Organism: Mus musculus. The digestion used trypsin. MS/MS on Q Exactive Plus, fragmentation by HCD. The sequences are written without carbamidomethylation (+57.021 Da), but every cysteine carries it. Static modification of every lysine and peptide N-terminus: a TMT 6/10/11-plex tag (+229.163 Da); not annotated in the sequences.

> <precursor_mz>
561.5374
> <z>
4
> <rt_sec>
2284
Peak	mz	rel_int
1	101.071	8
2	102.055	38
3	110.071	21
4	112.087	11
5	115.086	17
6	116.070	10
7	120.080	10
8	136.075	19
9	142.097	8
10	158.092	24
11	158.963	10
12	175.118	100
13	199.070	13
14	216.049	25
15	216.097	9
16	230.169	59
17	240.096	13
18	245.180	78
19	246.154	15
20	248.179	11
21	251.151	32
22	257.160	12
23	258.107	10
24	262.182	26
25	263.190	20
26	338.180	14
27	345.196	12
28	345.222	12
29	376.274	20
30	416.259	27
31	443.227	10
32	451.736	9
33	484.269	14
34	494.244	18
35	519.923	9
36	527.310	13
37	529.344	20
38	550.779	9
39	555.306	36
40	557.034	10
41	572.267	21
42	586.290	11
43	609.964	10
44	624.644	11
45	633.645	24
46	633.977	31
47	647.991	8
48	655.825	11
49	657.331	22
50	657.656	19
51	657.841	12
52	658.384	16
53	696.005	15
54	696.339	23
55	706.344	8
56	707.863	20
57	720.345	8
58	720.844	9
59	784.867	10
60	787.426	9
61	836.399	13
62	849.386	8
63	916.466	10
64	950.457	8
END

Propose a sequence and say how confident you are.
DRAPCTGPSREEELAAVR
Assignment confidence: near certain

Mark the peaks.
y1 175.118 | tag ion 230.169 | imm(E) 102.055 | b3-NH3 555.306 | b2^2+ 251.151 | b15^3+ isotope 633.977 | y4 416.259 | y1-NH3 158.092 | b15^3+ 633.645 | b13^3+ 572.267 | y13^2+ 707.863 | y5 529.344 | b7^2+ 494.244 | y6 658.384 | b2-NH3 484.269 | y15^2+ 836.399 | y3 345.222 | b1 345.196 | y2-NH3 257.160 | b10-NH3^2+ 655.825 | b9^2+ 586.290 | imm(R-NH3) 112.087 | b12-NH3^2+ 784.867 | b14^3+ 609.964 | y8 916.466 | b10^3+ 443.227 | parent-H2O^4+ 557.034 | y7 787.426 | b11-NH3^2+ isotope 720.844 | b11-NH3^2+ 720.345 | b13-NH3^2+ 849.386